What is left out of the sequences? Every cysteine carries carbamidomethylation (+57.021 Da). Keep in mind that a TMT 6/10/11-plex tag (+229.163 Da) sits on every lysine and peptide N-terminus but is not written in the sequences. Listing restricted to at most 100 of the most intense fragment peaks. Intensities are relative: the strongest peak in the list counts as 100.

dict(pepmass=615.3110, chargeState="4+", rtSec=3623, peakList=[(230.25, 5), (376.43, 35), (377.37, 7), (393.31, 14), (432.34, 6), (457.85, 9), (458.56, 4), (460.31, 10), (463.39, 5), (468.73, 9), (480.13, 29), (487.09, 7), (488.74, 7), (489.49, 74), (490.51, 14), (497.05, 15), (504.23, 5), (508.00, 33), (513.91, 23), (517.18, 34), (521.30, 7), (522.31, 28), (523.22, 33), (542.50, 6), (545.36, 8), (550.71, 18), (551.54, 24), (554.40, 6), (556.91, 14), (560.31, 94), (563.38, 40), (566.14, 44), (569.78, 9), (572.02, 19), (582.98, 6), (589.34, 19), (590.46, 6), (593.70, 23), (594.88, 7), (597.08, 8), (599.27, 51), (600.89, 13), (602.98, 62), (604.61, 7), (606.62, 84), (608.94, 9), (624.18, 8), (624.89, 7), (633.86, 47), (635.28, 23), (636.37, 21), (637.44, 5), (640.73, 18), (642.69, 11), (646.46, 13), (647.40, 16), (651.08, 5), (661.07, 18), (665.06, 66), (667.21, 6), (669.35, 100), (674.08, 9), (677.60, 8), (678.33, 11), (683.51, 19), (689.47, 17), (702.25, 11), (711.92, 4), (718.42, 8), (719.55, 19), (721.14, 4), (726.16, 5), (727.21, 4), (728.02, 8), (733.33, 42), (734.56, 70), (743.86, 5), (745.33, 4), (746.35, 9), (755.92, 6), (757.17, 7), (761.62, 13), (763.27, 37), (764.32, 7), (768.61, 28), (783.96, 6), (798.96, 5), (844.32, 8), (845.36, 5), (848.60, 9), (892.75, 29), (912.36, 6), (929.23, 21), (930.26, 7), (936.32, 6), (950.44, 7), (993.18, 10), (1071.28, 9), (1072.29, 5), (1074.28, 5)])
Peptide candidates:
1. TEELNREVAGHTEQLQ[+0.9840]MSR | 95%
Mods: deamidation on Q16; Elemental formula: C98[13C]4H169N30[15N]O37S; Precursor error: +1.1 ppm; Matched intensity: 27%; Precursor neutral mass: 2457.215 Da; Stretches of unproven order: T1-E2, N5-R6, A9-G10, M17-R19
Explained peaks: 489.49 = b11+++, 665.06 = b10++, 566.14 = y9++ or b13+++, 733.33 = b11++ or b17+++, 763.27 = y6+, 523.22 = b12+++, 522.31 = y4+, 551.54 = b7++, 635.28 = y5+, 589.34 = b3+, 393.31 = y3+, 600.89 = b8++, 702.25 = b4+, 460.31 = b2+, 746.35 = y6-NH3+, 608.94 = b14+++, 848.60 = b13++, 764.32 = y6+ 13C, 590.46 = b3+ 13C, 783.96 = b12++, 432.34 = a2+, 504.23 = y4-H2O+, 743.86 = y13++

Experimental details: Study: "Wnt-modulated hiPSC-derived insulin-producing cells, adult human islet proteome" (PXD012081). The sample originates from Homo sapiens. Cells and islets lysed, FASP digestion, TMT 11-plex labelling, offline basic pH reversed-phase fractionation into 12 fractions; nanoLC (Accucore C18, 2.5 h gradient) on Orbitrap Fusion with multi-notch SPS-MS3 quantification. The peptides result from digestion with trypsin. Data were collected with CID fragmentation on Orbitrap Fusion. Fragment masses are of low resolution, good to about 0.5 m/z.